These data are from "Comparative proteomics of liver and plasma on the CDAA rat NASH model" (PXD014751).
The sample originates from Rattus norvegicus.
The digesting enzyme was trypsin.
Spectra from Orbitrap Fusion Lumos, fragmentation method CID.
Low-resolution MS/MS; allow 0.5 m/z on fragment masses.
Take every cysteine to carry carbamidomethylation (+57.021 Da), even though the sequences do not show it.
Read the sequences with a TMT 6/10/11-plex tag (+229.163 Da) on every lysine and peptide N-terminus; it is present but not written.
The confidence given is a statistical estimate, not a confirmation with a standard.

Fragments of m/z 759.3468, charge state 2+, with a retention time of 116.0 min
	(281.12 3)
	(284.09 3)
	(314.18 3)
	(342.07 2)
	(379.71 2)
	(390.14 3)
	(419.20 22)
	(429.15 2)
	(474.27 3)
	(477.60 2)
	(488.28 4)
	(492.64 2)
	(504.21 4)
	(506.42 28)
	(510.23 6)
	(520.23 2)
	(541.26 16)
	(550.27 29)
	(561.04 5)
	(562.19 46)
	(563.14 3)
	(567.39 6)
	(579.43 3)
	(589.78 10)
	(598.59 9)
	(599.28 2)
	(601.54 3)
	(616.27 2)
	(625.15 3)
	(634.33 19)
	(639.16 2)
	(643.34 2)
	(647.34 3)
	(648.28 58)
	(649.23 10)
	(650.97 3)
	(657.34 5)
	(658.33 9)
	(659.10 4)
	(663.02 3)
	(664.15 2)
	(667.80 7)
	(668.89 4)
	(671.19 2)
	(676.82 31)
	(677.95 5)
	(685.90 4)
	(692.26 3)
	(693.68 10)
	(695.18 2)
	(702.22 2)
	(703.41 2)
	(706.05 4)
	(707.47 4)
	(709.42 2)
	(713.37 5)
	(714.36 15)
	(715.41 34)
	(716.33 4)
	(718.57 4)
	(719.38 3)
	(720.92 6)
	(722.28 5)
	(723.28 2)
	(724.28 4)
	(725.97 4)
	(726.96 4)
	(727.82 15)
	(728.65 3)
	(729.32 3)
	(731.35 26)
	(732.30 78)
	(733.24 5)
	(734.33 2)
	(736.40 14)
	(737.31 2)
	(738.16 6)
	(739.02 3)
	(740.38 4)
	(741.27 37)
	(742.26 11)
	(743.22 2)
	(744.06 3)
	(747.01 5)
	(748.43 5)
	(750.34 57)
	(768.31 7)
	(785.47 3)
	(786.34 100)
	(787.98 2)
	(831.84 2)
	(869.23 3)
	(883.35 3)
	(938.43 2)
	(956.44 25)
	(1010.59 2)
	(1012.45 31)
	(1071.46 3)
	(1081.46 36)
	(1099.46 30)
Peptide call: CGDSHPESPVGF - 99%
Modifications: only the fixed ones | Molecular formula: C62[13C]4H97N16[15N]O22S | Calculated monoisotopic mass: 1516.6819 Da | Precursor mass error: -1.9 ppm | Intensity explained: 59% | Cleavages seen: 9 of 11 | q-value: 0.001 | Neutral mass: 1516.679 Da | Specificity: one end was not made by the enzyme | Stretches of unproven order: G2-D3, P9-V10
Fragment ions: 390.14 = b1+, 419.20 = y4+ or a2+, 429.15 = b2-H2O+, 488.28 = y5-H2O+, 506.42 = y5+, 550.27 = b8++, 562.19 = b3+, 563.14 = b3+ 13C, 648.28 = b10++, 649.23 = b4+, 676.82 = b11++, 714.36 = y7-H2O+, 732.30 = y7+, 733.24 = y7+ 13C, 750.34 = parent-H2O++, 768.31 = b5-H2O+, 786.34 = b5+, 883.35 = b6+, 938.43 = y9-H2O+, 956.44 = y9+, 1012.45 = b7+, 1081.46 = b8-H2O+, 1099.46 = b8+